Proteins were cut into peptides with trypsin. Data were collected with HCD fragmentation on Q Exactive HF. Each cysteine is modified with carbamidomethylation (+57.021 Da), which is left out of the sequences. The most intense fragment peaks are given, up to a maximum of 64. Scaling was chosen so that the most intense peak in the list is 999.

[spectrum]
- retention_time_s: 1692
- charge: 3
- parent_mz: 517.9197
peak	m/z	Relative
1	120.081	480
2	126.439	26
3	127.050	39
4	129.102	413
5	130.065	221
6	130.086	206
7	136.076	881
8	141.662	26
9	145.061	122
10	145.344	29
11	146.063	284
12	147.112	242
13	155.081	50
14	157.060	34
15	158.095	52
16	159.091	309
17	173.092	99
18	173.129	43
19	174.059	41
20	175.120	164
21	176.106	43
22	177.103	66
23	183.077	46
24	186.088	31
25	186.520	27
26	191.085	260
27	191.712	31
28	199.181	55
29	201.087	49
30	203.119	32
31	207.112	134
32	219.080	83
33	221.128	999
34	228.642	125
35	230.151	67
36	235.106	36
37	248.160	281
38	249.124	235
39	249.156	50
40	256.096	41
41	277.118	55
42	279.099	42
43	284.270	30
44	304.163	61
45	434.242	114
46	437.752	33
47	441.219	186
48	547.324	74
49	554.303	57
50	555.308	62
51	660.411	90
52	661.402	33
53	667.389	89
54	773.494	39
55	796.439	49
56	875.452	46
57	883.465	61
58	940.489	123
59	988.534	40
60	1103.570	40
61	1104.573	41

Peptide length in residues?
Its length is 13 residues.

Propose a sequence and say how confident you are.
TFEAYGSELIHER (high, 99%)

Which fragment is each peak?
120.081  imm. F
127.050  GS-H2O internal
136.076  imm. Y
145.061  GS internal
158.095  y1-NH3
173.092  EA-CO internal
175.120  y1
183.077  EA-H2O internal
201.087  EA internal
207.112  AY-CO internal
221.128  a2
235.106  AY internal
249.124  b2
277.118  FE internal
304.163  y2
441.219  y3
554.303  y4
667.389  y5
796.439  y6
883.465  y7
940.489  y8